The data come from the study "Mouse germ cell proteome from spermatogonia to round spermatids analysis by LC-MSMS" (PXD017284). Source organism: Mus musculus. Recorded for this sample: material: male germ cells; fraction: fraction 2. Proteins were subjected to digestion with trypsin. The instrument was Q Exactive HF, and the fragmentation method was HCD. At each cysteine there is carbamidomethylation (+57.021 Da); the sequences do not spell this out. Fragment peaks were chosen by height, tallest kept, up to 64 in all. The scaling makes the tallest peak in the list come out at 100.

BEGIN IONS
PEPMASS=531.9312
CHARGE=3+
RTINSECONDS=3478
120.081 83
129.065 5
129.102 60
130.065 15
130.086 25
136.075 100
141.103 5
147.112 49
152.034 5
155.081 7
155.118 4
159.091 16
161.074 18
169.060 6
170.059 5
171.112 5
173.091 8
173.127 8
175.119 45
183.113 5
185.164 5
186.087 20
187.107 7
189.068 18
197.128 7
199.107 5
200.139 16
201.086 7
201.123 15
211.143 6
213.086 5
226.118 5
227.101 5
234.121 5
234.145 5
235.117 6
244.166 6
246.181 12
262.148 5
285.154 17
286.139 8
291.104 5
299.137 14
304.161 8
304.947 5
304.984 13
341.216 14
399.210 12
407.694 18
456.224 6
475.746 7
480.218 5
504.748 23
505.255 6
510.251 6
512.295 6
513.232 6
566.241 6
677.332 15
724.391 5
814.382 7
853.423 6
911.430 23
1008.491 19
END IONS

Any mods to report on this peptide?
No, nothing to report.

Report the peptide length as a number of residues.
Length: 14 residues.

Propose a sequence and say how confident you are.
GMGQVLPPHLMEER
Confidence: confident, 99%

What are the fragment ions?
175.119 (y1), 504.748 (y8^2), 911.430 (y7), 1008.491 (y8), 189.068 (b2), 161.074 (a2), 407.694 (y6^2), 285.154 (internal GQV), 677.332 (y5), 341.216 (internal QVL), 304.161 (y2), 814.382 (y6), 456.224 (y7^2)

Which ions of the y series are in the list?
y1, y2, y5, y6, y7 and y8.